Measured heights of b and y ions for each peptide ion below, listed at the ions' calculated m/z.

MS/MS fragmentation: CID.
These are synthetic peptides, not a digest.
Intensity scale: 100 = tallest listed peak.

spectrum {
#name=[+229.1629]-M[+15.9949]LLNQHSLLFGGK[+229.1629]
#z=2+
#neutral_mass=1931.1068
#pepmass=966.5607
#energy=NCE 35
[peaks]
* 376.276:67 = y1
* 377.206:58 = b1
* 433.297:17 = y2
* 490.290:100 = b2
* 544.327:8 = y8^2
* 591.829:25 = b8^2
* 603.374:42 = b3
* 637.387:75 = y4
* 717.417:17 = b4
* 750.471:58 = y5
* 778.926:50 = b12^2
* 845.475:33 = b5
* 863.555:42 = y6
* 950.587:100 = y7
* 982.534:17 = b6
* 1069.566:25 = b7
* 1087.646:58 = y8
* 1182.650:8 = b8
* 1215.705:33 = y9
* 1295.734:50 = b9
* 1329.748:58 = y10
* 1442.803:50 = b10
* 1555.916:67 = y12
* 1556.846:92 = b12
}

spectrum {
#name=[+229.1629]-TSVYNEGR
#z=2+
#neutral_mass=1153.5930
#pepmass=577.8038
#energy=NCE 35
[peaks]
* 175.119:6 = y1
* 232.140:52 = y2
* 331.218:12 = b1
* 361.183:2 = y3
* 369.182:1 = y6^2
* 412.698:2 = y7^2
* 418.250:13 = b2
* 475.226:8 = y4
* 517.318:31 = b3
* 638.289:14 = y5
* 680.382:24 = b4
* 737.358:9 = y6
* 794.425:24 = b5
* 824.390:29 = y7
* 923.467:100 = b6
* 980.489:19 = b7
}

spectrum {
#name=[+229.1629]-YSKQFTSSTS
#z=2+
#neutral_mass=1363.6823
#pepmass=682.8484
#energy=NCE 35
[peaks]
* 207.098:4 = y2
* 294.130:4 = y3
* 381.162:6 = y4
* 393.234:2 = b1
* 442.247:4 = b5^2
* 480.266:6 = b2
* 482.209:18 = y5
* 486.735:6 = y9^2
* 492.771:12 = b6^2
* 536.287:14 = b7^2
* 579.803:22 = b8^2
* 608.361:42 = b3
* 629.278:14 = y6
* 630.327:100 = b9^2
* 736.419:32 = b4
* 757.336:8 = y7
* 883.488:56 = b5
* 885.431:8 = y8
* 984.535:60 = b6
* 1071.567:28 = b7
* 1158.599:12 = b8
}

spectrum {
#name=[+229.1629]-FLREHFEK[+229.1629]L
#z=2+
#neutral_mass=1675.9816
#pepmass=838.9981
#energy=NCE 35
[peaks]
* 377.239:9 = b1
* 456.766:3 = b5^2
* 489.360:49 = y2
* 490.323:17 = b2
* 530.300:2 = b6^2
* 594.340:15 = y7^2
* 618.402:18 = y3
* 646.424:22 = b3
* 650.882:11 = y8^2
* 765.471:44 = y4
* 773.451:98 = b8^2
* 775.466:100 = b4
* 902.530:36 = y5
* 912.525:16 = b5
* 1031.572:30 = y6
* 1059.594:10 = b6
* 1187.673:6 = y7
* 1188.636:49 = b7
* 1300.757:5 = y8
}

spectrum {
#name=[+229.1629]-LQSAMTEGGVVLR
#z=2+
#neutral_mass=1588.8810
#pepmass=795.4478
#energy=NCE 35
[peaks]
* 288.203:3 = y2
* 343.254:41 = b1
* 387.271:4 = y3
* 471.313:39 = b2
* 486.340:6 = y4
* 543.361:13 = y5
* 558.345:24 = b3
* 560.295:2 = y11^2
* 600.383:100 = y6
* 624.324:1 = y12^2
* 629.382:38 = b4
* 729.425:17 = y7
* 760.422:34 = b5
* 830.473:26 = y8
* 861.470:21 = b6
* 961.514:40 = y9
* 990.513:60 = b7
* 1032.551:29 = y10
* 1047.534:9 = b8
* 1104.556:30 = b9
* 1119.583:61 = y11
* 1203.624:35 = b10
* 1247.641:78 = y12
* 1302.693:25 = b11
* 1415.777:24 = b12
}

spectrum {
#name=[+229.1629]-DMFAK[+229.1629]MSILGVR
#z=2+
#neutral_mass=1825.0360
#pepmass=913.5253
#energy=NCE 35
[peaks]
* 331.209:2 = y3
* 345.197:6 = b1
* 444.293:3 = y4
* 476.238:4 = b2
* 557.377:2 = y5
* 566.857:1 = y8^2
* 591.824:3 = b6^2
* 602.376:2 = y9^2
* 623.306:5 = b3
* 635.340:8 = b7^2
* 644.409:4 = y6
* 675.910:3 = y10^2
* 691.882:11 = b8^2
* 694.343:3 = b4
* 741.430:100 = y11^2
* 748.424:9 = b9^2
* 775.449:7 = y7
* 776.935:14 = b10^2
* 826.469:20 = b11^2
* 1051.601:5 = b5
* 1132.707:6 = y8
* 1182.642:4 = b6
* 1203.745:7 = y9
* 1269.674:3 = b7
* 1350.813:5 = y10
* 1382.758:3 = b8
* 1481.853:7 = y11
* 1495.842:4 = b9
* 1552.863:2 = b10
* 1651.932:6 = b11
}

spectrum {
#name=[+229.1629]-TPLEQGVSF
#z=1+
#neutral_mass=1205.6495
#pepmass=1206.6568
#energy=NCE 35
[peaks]
* 537.267:2 = y5
* 541.355:11 = b3
* 666.309:1 = y6
* 670.397:38 = b4
* 798.456:34 = b5
* 855.477:54 = b6
* 876.446:44 = y8
* 954.546:100 = b7
* 1041.578:46 = b8
}

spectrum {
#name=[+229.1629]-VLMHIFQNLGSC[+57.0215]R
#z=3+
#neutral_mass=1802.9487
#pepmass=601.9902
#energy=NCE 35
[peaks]
* 329.239:2 = b1
* 335.150:1 = y2
* 355.715:100 = b4^2
* 412.257:39 = b5^2
* 417.698:2 = y7^2
* 422.182:6 = y3
* 442.323:11 = b2
* 479.203:40 = y4
* 485.791:13 = b6^2
* 491.232:5 = y8^2
* 547.774:4 = y9^2
* 549.820:31 = b7^2
* 573.363:57 = b3
* 592.287:22 = y5
* 606.842:14 = b8^2
* 616.304:3 = y10^2
* 663.384:40 = b9^2
* 691.894:8 = b10^2
* 706.330:33 = y6
* 710.422:54 = b4
* 735.410:2 = b11^2
* 815.426:1 = b12^2
* 823.506:13 = b5
* 834.389:32 = y7
* 970.575:3 = b6
* 981.457:49 = y8
* 1094.541:8 = y9
}

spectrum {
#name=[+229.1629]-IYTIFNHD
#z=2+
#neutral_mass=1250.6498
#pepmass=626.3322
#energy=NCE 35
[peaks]
* 271.104:22 = y2
* 343.254:10 = b1
* 385.147:11 = y3
* 455.209:2 = y7^2
* 506.318:10 = b2
* 532.215:10 = y4
* 559.813:72 = b7^2
* 607.365:14 = b3
* 645.299:3 = y5
* 720.449:40 = b4
* 746.347:3 = y6
* 867.518:47 = b5
* 909.410:7 = y7
* 981.561:100 = b6
}

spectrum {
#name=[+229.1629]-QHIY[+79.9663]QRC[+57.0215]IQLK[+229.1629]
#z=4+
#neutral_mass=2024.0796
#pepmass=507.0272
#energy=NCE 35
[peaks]
* 248.147:9 = b2^2
* 304.690:7 = b3^2
* 358.229:14 = b1
* 376.276:38 = y1
* 379.192:3 = b6^3
* 426.204:17 = b4^2
* 432.535:8 = b7^3
* 470.230:11 = b8^3
* 489.360:42 = y2
* 490.234:12 = b5^2
* 495.288:56 = b2
* 510.940:30 = y9^3
* 512.916:53 = b9^3
* 523.821:6 = y6^2
* 550.611:8 = b10^3
* 556.627:10 = y10^3
* 568.284:3 = b6^2
* 587.850:19 = y7^2
* 608.372:3 = b3
* 617.418:16 = y3
* 648.299:3 = b7^2
* 704.842:13 = b8^2
* 709.365:100 = y8^2
* 730.502:2 = y4
* 765.907:17 = y9^2
* 768.871:17 = b9^2
* 825.413:1 = b10^2
* 834.436:1 = y10^2
* 890.533:1 = y5
}

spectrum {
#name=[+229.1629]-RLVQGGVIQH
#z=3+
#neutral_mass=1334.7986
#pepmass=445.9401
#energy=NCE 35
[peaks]
* 156.077:10 = y1
* 248.648:2 = y4^2
* 470.301:8 = b7^2
* 526.843:24 = b8^2
* 590.872:100 = b9^2
* 939.594:1 = b7
* 1052.678:1 = b8
}

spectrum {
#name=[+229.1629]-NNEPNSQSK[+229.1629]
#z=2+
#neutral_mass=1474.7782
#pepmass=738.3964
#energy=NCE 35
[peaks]
* 339.703:2 = y4^2
* 344.213:10 = b1
* 376.276:12 = y1
* 458.256:19 = b2
* 463.308:14 = y2
* 509.772:2 = y7^2
* 566.793:1 = y8^2
* 587.299:87 = b3
* 591.366:12 = y3
* 678.398:18 = y4
* 684.351:21 = b4
* 792.441:6 = y5
* 798.394:10 = b5
* 885.426:3 = b6
* 889.494:100 = y6
* 1013.485:7 = b7
* 1018.537:5 = y7
* 1100.517:7 = b8
* 1132.580:8 = y8
}

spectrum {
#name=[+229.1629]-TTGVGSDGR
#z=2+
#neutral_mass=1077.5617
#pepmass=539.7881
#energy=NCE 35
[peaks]
* 175.119:2 = y1
* 232.140:66 = y2
* 331.218:5 = b1
* 347.167:1 = y3
* 432.266:3 = b2
* 489.287:7 = b3
* 491.221:4 = y5
* 588.355:10 = b4
* 590.289:1 = y6
* 645.377:5 = b5
* 647.311:4 = y7
* 732.409:4 = b6
* 748.358:7 = y8
* 847.436:100 = b7
* 904.457:5 = b8
}